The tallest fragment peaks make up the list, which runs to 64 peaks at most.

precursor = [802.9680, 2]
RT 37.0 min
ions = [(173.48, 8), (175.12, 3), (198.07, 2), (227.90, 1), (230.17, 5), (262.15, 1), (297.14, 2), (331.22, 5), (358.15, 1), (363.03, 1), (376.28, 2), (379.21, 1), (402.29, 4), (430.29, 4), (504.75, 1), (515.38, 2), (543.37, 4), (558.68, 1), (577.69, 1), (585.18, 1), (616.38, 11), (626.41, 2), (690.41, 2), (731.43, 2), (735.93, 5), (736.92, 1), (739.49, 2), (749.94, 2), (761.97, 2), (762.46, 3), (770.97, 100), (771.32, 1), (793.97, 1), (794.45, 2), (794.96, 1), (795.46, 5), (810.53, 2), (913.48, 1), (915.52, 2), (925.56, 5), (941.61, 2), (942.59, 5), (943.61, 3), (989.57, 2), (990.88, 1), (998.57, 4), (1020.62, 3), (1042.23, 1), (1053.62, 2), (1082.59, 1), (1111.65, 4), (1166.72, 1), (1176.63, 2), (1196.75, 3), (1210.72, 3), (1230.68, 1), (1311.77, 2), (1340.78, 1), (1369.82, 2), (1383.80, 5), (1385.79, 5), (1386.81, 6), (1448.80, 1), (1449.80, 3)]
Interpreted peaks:
175.12 → y1 +R
262.15 → y2 +S
616.38 → y5 +QLL
915.52 → y8 +LAD
331.22 → b1 +(+229.16)-T
430.29 → b2 +V
543.37 → b3 +L
690.41 → b4 +M(+15.99)
989.57 → b7 +LAD
1230.68 → b9 +QL
998.57 → y9-CH4SO
1111.65 → y10-CH4SO
1210.72 → y11-CH4SO
626.41 → b4-CH4SO
739.49 → b5-CH4SO
810.53 → b6-CH4SO
925.56 → b7-CH4SO
1053.62 → b8-CH4SO
402.29 → a2
515.38 → a3
770.97 → p-CH4SO^2+
793.97 → p-H2O^2+
794.45 → p-NH3^2+
230.17 → intact tag
Possible identities:
1. (+229.16)-TVLM(+15.99)LADQLLSR: 0.99
Modified residues: a TMT 6/10/11-plex tag on the N-terminus and oxidation on M4 | Formula: C67[13C]4H126N17[15N]O21S | Monoisotopic mass: 1603.9170 Da | Error: +2.8 ppm | Bonds covered: 8 of 11 | Precursor neutral mass: 1603.921 Da | Residues the ladder does not order: L5-D7, Q8-L9

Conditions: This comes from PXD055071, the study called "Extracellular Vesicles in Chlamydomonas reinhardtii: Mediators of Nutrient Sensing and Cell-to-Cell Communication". Source species: Chlamydomonas reinhardtii. The sample: material: extracellular vesicles from culture medium. Digested with trypsin. Instrument used: Orbitrap Fusion. Fragmentation used: HCD.